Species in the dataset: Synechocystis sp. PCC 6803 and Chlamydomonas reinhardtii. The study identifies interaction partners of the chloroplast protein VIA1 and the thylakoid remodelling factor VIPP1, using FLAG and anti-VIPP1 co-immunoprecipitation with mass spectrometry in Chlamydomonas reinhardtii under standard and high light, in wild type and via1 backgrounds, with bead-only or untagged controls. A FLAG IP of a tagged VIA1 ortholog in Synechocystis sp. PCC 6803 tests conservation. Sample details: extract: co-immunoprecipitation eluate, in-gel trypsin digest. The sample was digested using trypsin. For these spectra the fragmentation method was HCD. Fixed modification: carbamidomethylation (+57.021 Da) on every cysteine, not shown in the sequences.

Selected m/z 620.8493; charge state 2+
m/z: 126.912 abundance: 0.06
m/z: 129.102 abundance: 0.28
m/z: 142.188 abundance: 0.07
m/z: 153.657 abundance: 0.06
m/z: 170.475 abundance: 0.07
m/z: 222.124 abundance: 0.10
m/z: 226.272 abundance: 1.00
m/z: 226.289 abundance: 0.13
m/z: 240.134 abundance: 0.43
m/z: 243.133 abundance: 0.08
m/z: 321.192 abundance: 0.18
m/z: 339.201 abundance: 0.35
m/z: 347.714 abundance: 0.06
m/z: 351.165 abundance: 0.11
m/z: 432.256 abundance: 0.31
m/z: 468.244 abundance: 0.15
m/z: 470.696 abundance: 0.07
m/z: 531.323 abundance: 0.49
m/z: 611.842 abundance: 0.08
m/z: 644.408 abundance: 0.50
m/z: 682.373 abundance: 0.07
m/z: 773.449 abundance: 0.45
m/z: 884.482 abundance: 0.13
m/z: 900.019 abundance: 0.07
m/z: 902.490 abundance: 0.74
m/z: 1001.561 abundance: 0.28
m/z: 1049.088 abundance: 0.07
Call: [Gln->pyro-Glu]-QKVEEIVSVAR
Confidence in the match: near certain
Calculated monoisotopic mass: 1239.6823 Da; Mass error: +1.4 ppm; Intensity explained: 67%; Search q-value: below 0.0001; Neutral mass: 1239.684 Da; Order not fixed by the main ion series: Q1-K2, S8-R11
Fragment ions: 902.490 (y8); 644.408 (y6); 531.323 (y5); 773.449 (y7); 240.134 (b2); 339.201 (b3); 432.256 (y4); 1001.561 (y9); 321.192 (b3-H2O); 468.244 (b4); 884.482 (y8-H2O); 222.124 (b2-H2O); 243.133 (internal EI); 611.842 (p-H2O++)